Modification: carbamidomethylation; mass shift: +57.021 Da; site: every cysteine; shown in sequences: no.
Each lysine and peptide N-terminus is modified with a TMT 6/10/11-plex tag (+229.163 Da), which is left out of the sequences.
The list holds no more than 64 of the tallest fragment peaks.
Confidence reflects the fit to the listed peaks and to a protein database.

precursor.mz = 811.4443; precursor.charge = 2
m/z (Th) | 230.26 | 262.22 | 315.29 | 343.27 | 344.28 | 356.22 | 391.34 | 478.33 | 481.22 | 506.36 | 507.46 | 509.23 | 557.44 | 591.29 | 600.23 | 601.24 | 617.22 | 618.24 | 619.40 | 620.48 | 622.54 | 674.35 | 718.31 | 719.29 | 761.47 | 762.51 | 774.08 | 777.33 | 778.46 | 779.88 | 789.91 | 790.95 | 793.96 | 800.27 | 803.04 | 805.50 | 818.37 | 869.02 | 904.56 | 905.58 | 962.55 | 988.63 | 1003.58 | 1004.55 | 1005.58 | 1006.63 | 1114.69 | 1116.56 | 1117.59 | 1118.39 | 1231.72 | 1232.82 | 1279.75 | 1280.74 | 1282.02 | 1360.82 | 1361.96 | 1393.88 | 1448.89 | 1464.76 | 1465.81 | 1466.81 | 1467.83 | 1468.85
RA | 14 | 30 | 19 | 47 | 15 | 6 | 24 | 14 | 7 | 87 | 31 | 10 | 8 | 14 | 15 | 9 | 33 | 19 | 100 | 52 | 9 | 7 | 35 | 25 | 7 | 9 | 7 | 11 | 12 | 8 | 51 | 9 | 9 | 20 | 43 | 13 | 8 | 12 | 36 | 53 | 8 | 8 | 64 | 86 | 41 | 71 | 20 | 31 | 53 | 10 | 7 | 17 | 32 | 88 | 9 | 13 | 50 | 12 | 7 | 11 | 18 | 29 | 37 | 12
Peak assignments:
b3	619.40
b2	506.36
y8	1003.58
b3 isotope	620.48
b1	343.27
b5	904.56
y6	718.31
y5	617.22
y10	1279.75
b2 isotope	507.46
y9	1116.56
y2	262.22
y3	391.34
a1	315.29
y5-17	600.23
a2	478.33
a3	591.29
b4	805.50
b9	1360.82
b6-17	988.63
b8	1231.72
What it could be:
1) LYIWVTPEESR | very high
Modifications: only the fixed ones
Precursor mass error: +1.6 ppm
Cleavages seen: 8 of 10
Termini: one end was not made by the enzyme
Order not shown by the fragments: P7-E8, S10-R11

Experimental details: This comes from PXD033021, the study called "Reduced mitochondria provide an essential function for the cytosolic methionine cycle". Sample origin: Paratrimastix pyriformis. The sample: material: cells; tmt channels: differential centrifugation subcellular fractions (LOPIT). The protein sample was treated with trypsin for digestion. Fragmentation by CID; spectra measured on Orbitrap Fusion. Expect fragment mass errors of up to 0.5 m/z.